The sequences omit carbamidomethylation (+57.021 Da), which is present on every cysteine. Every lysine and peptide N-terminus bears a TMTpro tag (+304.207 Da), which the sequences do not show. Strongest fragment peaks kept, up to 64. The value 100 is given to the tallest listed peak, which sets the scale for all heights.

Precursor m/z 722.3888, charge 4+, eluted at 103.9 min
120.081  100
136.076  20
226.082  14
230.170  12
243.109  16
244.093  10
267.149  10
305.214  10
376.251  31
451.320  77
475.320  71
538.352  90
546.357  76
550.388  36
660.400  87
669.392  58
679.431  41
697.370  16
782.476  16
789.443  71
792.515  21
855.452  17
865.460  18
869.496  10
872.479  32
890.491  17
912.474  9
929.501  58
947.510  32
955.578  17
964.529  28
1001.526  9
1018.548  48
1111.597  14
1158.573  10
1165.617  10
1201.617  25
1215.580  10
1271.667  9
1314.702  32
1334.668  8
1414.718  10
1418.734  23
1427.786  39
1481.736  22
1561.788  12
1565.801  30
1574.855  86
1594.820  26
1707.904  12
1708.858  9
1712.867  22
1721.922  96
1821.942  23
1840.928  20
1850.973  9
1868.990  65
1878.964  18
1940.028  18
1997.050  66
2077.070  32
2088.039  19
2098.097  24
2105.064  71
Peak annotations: no assignments
Sequences that fit: none found

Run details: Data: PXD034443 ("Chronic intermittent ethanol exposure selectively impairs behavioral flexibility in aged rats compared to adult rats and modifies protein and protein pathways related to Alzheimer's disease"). Organism(s): Rattus norvegicus. Experimental condition: material: hippocampus; time: young adult (8 weeks old at start); tmt mix: ethanol gavage and water gavage rats; fraction: 14. Proteins were cut into peptides with trypsin. Instrument of acquisition: Q Exactive HF.